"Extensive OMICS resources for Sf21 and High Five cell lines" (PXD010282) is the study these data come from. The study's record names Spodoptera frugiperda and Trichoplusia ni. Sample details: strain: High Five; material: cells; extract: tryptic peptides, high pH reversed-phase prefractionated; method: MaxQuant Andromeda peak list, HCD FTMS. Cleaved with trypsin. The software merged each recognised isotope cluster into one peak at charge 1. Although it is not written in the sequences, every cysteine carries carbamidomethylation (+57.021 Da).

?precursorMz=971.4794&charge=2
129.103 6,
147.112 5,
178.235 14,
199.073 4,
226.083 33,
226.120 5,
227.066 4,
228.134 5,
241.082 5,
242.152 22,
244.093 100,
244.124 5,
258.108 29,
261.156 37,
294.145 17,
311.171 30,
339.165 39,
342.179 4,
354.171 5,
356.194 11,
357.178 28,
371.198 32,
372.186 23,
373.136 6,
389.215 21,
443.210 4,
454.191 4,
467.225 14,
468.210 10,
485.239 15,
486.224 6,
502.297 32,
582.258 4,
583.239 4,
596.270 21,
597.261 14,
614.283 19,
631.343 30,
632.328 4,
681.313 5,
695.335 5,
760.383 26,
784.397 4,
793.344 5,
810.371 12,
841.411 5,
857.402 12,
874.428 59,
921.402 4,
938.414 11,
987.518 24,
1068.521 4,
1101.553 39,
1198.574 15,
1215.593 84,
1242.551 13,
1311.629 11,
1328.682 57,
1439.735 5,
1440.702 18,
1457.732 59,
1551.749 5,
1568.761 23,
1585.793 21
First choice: ENIQELNNLNEELQNK, confident
Modified residues: none
Theoretical neutral mass: 1940.9439 Da
Error: +0.2 ppm
Matched intensity: 84%
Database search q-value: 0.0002
Neutral mass: 1940.944 Da
Residues the ladder does not order: E1-N2
Matched peaks: 129.10 y1-H2O+, 147.11 y1+, 226.08 b2-H2O+, 227.07 b2-NH3+, 228.13 internal NI, 242.15 internal IQ, 244.09 b2+, 258.11 internal QE, 261.16 y2+, 339.17 b3-H2O+, 342.18 internal LNN, 356.19 internal NIQ, 357.18 b3+, 372.19 y3-NH3+, 373.14 internal NEE, 389.22 y3+, 467.23 b4-H2O+, 468.21 b4-NH3+, 485.24 b4+, 486.22 internal LNEE, 502.30 y4+, 596.27 b5-H2O+, 597.26 b5-NH3+, 614.28 b5+, 631.34 y5+, 760.38 y6+, 784.40 y13-H2O++, 841.41 b7+, 857.40 y7-NH3+, 874.43 y7+, 938.41 b8-NH3+, 987.52 y8+, 1068.52 b9+, 1101.55 y9+, 1198.57 y10-NH3+, 1215.59 y10+, 1311.63 b11+, 1328.68 y11+, 1439.74 y12-H2O+, 1440.70 y12-NH3+, 1457.73 y12+, 1568.76 y13-NH3+, 1585.79 y13+